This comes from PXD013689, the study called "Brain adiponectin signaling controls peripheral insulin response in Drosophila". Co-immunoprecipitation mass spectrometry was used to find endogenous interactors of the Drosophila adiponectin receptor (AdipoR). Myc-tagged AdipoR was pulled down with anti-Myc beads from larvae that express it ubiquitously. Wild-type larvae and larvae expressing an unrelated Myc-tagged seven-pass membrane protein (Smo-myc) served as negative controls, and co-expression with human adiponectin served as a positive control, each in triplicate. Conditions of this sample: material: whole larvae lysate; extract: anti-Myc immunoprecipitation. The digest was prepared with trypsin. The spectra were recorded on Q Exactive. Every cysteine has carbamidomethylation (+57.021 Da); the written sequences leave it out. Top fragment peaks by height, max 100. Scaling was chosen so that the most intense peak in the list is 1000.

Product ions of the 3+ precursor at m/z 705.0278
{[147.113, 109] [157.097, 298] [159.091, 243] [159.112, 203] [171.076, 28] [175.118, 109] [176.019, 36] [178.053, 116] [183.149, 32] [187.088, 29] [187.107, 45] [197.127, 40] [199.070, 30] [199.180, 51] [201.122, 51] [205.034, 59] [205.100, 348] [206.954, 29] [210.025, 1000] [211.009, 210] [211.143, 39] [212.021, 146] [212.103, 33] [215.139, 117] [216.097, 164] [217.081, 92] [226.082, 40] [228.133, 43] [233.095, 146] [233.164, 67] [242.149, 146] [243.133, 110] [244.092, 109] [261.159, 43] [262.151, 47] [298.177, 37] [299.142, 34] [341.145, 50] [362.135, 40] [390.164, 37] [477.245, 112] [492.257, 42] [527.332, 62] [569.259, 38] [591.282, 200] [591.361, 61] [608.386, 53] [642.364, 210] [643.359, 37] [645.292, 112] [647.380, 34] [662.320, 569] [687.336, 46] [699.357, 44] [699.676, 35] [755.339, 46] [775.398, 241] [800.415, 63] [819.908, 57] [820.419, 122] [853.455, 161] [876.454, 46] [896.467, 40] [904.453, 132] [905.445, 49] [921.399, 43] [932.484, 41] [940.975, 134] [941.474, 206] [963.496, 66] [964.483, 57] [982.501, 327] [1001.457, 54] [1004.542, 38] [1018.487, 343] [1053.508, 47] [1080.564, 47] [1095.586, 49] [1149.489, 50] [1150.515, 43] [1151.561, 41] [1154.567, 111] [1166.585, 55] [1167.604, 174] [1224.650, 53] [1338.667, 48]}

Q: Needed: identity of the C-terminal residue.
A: Arginine [R].

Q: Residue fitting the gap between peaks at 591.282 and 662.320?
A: A residue mass of 71.037, that of alanine (A), matches the observed gap of 71.038.

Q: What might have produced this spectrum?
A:
* KVWLDPNEINEIANTNSR, very high

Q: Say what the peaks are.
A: y1 = 175.118, y2 = 262.151, y4 = 477.245, y5 = 591.282, y6 = 662.320, y7 = 775.398, y8 = 904.453, y9 = 1018.487, b4 = 527.332, b5 = 642.364, b7 = 853.455, b8 = 982.501, b9 = 1095.586, b11 = 1338.667, y6-17 = 645.292, y9-17 = 1001.457, b2-17 = 211.143, b8-18 = 964.483, p-17(3+) = 699.357, PNE internal = 341.145, immonium W = 159.091